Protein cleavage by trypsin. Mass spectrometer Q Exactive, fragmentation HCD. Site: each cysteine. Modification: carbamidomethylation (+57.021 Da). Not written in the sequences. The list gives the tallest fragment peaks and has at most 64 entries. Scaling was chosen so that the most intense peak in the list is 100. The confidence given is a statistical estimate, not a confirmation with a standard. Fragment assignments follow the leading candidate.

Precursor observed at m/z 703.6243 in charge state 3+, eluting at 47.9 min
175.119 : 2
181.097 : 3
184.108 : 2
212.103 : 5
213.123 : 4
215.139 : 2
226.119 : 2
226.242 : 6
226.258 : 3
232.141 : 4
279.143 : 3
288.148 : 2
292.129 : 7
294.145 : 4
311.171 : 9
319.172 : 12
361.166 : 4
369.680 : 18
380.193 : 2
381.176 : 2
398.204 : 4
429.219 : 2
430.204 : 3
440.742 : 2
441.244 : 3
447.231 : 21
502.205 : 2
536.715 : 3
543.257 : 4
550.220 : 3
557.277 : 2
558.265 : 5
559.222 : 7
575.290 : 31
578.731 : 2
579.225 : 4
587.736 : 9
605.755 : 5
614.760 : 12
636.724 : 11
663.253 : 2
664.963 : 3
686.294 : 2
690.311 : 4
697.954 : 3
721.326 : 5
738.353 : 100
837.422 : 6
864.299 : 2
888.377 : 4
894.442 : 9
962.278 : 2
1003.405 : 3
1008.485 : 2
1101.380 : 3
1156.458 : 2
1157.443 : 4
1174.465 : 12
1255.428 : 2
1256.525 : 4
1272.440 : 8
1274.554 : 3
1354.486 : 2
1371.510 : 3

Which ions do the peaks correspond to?
175.119 → y1 +R
232.141 → y2 +G
319.172 → y3 +S
447.231 → y4 +Q
575.290 → y5 +Q
288.148 → y5²⁺
738.353 → y6 +Y
369.680 → y6²⁺
837.422 → y7 +V
894.442 → y8 +G
1008.485 → y9 +N
212.103 → b2 +NP
311.171 → b3 +V
398.204 → b4 +S
690.311 → b6 +YE
1101.380 → b9 +S[Phospho]ED
1272.440 → b11 +NG
1371.510 → b12 +V
429.219 → y4-H2O
430.204 → y4-NH3
557.277 → y5-H2O
558.265 → y5-NH3
279.143 → y5-H2O²⁺
721.326 → y6-NH3
361.166 → y6-NH3²⁺
294.145 → b3-NH3
380.193 → b4-H2O
381.176 → b4-NH3
543.257 → b5-H2O
888.377 → b8-H3PO4
1003.405 → b9-H3PO4
1174.465 → b11-H3PO4
1354.486 → b12-NH3
184.108 → a2
697.954 → precursor-NH3³⁺
292.129 → internal YQ

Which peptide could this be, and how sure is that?
NPVSYES[Phospho]EDNGVYQQSGR, almost certain

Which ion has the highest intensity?
What appears at m/z 738.353 is y6, namely the last 6 residues (YQQSGR), charge 1+.

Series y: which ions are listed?
y1, y2, y3, y4, y5, y6, y7, y8 and y9.